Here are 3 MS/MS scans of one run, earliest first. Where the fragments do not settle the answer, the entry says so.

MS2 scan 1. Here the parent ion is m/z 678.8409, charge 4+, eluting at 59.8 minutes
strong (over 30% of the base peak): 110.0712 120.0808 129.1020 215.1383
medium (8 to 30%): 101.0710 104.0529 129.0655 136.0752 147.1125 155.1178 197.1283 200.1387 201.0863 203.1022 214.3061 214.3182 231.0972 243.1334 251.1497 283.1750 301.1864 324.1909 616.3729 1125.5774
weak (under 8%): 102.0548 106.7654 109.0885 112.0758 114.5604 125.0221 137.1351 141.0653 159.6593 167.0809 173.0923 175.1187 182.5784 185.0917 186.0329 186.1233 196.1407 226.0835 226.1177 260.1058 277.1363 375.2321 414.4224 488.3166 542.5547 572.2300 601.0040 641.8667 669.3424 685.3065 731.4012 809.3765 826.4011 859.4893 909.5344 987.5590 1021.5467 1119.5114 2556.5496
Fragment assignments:
y(1) +R 175.1187
y(3) +SL 375.2321
y(4) +L 488.3166
y(5) +Q 616.3729
y(6) +D 731.4012
y(7) +K 859.4893
y(8) +Q 987.5590
b(2) +EL 243.1334
b(3)-H2O 324.1909
a(1) 102.0548
a(2) 215.1383
imm(Q) 101.0710
imm(M) 104.0529
imm(H) 110.0712
Best hit: ELVMQVDDEHLSLTDQKDQLSLR
Confidence: fairly high

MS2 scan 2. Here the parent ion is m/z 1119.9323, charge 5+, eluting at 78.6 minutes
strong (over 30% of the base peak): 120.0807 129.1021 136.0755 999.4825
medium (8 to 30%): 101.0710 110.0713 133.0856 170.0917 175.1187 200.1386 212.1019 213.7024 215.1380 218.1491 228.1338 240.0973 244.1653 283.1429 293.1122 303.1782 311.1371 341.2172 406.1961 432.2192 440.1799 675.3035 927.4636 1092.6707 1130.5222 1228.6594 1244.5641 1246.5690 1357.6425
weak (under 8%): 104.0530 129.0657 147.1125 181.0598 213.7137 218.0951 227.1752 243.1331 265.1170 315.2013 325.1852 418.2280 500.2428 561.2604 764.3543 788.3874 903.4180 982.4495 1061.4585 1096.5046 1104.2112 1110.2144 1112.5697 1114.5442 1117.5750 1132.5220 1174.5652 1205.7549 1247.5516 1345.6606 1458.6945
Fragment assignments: -
Best hit: no peptide assigned

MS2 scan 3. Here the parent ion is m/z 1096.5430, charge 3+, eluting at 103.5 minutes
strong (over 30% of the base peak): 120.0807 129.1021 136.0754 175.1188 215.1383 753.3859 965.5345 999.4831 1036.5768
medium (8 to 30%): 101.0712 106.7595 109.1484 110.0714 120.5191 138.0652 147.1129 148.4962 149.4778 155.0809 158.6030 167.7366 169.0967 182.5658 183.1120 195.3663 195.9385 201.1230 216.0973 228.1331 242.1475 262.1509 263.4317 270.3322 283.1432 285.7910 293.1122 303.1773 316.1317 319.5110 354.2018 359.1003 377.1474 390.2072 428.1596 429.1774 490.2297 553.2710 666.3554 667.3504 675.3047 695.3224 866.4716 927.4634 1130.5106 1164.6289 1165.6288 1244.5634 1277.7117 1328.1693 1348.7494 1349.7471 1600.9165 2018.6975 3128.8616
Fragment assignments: -
Best hit: unidentified

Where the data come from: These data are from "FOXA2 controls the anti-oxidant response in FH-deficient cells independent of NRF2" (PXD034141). Biological source: Mus musculus. Experimental condition: strain: Fh1fl/fl cell line; material: cells; genotype: wild type (Fh1 floxed); time: 48 hours culture; extract: RIME immunoprecipitation, on-bead tryptic digest. The protease here was trypsin. Fragmentation by HCD; spectra measured on Q Exactive HF.